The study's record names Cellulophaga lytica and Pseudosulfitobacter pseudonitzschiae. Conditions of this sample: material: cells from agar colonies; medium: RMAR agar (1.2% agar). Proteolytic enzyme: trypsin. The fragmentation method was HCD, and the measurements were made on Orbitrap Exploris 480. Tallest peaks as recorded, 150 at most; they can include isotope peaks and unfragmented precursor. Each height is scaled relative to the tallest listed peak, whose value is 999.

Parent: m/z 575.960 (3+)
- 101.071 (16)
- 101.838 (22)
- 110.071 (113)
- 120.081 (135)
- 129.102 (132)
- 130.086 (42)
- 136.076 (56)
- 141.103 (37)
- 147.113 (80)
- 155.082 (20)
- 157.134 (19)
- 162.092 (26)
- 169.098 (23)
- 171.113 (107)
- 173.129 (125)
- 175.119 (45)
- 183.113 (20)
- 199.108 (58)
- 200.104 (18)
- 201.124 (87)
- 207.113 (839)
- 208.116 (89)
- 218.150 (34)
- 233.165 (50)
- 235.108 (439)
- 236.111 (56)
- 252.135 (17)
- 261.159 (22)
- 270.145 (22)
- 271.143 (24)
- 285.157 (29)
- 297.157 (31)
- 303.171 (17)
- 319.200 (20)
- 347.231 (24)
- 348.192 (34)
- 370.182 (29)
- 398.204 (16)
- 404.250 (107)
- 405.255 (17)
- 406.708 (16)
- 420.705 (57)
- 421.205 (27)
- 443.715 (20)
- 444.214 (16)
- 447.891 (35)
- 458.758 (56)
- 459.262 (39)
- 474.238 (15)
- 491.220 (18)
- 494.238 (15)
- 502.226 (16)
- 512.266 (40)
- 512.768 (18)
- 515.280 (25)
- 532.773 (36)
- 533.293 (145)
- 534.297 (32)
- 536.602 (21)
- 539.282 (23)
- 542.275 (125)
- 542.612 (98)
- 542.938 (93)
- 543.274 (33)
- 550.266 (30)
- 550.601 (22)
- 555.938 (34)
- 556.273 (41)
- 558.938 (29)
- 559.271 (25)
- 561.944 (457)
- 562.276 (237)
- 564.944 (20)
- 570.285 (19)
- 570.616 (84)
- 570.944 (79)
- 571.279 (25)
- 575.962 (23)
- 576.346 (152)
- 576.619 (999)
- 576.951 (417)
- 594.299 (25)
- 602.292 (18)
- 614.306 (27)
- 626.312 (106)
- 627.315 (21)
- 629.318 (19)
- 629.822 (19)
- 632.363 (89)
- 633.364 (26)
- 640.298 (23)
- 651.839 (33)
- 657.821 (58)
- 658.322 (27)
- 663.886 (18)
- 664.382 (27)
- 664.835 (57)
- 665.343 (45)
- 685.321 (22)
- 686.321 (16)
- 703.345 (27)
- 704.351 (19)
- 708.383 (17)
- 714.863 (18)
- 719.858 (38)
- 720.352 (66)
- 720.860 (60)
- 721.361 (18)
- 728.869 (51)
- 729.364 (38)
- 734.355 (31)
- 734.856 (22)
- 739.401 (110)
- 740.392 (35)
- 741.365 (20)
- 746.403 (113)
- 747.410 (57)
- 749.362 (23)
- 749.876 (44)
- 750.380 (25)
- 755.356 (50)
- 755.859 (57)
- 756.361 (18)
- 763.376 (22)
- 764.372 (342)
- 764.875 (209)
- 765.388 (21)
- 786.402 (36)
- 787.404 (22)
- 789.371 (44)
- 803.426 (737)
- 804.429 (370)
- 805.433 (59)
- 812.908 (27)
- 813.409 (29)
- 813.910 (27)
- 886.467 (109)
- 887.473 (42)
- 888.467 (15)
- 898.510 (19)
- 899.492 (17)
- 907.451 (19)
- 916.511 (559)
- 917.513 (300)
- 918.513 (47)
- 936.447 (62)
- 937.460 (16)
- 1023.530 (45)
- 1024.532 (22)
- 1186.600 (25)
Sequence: TPAQAAYHFISGYTAK (99%)
Monoisotopic mass: 1724.8522 Da
Bonds covered: 14 of 15
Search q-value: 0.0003
Protein match: Phosphoenolpyruvate carboxykinase (ATP) (pckA, F0RDJ9)
Taxon: Cellulophaga lytica
Stretches of unproven order: G12-Y13
Interpreted peaks: 101.071 [imm Q], 110.071 [imm H], 120.081 [imm F], 129.102 [y1-H2O], 130.086 [y1-NH3], 136.076 [imm Y], 147.113 [y1], 171.113 [a2], 199.108 [b2], 201.124 [y2-NH3], 218.150 [y2], 252.135 [b3-H2O], 270.145 [b3], 271.143 [internal AQA], 297.157 [internal PAQ], 319.200 [y3], 348.192 [internal FIS], 398.204 [b4], 420.705 [b8^2], 421.205 [b8^2 13C], 494.238 [b9^2], 512.266 [y9^2], 512.768 [y9^2 13C], 539.282 [y5], 542.275 [b10-NH3^2], 570.285 [p-NH3^3], 575.962 [p^3], 594.299 [b11^2], 602.292 [internal PAQAAY], 626.312 [y6], 627.315 [y6 13C], 629.318 [y11^2], 629.822 [y11^2 13C], 664.835 [y12^2], 665.343 [y12^2 13C], 685.321 [b7-H2O], 686.321 [b7-H2O 13C], 703.345 [b7], 704.351 [b7 13C], 719.858 [y13-H2O^2], 720.352 [y13-NH3^2], 720.860 [y13-NH3^2 13C], 721.361 [y13-NH3^2 13C2], 728.869 [y13^2], 729.364 [y13^2 13C], 739.401 [y7], 755.859 [y14-NH3^2], 756.361 [y14-NH3^2 13C], 764.372 [y14^2], 764.875 [y14^2 13C], 812.908 [y15^2], 813.409 [y15^2 13C], 813.910 [y15^2 13C2], 886.467 [y8], 887.473 [y8 13C], 1023.530 [y9], 1024.532 [y9 13C], 1186.600 [y10]